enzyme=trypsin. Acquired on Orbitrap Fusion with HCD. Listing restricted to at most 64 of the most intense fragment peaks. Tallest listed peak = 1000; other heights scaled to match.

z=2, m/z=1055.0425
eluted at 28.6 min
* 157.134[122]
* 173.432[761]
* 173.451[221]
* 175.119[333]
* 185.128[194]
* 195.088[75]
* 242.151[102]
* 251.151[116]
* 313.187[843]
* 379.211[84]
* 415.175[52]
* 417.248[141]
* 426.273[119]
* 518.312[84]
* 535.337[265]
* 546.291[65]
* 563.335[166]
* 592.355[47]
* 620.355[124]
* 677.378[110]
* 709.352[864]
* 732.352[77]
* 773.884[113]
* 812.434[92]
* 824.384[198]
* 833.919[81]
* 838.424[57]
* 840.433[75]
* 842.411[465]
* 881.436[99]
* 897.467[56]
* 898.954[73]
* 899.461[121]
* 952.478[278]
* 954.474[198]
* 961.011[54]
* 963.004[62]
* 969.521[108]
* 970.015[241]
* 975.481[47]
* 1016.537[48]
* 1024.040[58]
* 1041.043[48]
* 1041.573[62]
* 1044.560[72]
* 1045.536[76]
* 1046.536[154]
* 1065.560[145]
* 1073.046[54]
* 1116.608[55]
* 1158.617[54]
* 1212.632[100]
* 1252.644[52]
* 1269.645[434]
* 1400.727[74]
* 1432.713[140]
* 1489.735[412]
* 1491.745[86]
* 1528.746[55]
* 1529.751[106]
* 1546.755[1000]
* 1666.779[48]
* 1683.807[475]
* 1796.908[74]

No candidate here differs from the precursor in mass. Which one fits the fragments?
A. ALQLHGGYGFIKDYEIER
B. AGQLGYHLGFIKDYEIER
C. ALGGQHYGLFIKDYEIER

A fits best.

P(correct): 99%
Ions assigned: 175.119 y1 | 417.248 y3 | 546.291 y4 | 709.352 y5 | 824.384 y6 | 952.478 y7 | 1065.560 y8 | 1212.632 y9 | 1269.645 y10 | 1432.713 y11 | 1489.735 y12 | 1546.755 y13 | 773.884 y13 2+ | 1683.807 y14 | 842.411 y14 2+ | 1796.908 y15 | 898.954 y15 2+ | 185.128 b2 | 313.187 b3 | 426.273 b4 | 563.335 b5 | 620.355 b6 | 677.378 b7 | 840.433 b8 | 897.467 b9 | 1400.727 b13 | 1252.644 y10-NH3 | 1528.746 y13-H2O | 1529.751 y13-NH3 | 1666.779 y14-NH3 | 954.474 y16-NH3 2+ | 838.424 b15-NH3 2+ | 157.134 a2 | 535.337 a5 | 592.355 a6 | 1046.536 p-NH3 2+ | 195.088 int(HG) | 242.151 int(LQ) | 251.151 int(LH) | 379.211 int(QLH) | 415.175 int(HGGY) | 899.461 y15 2+ isotope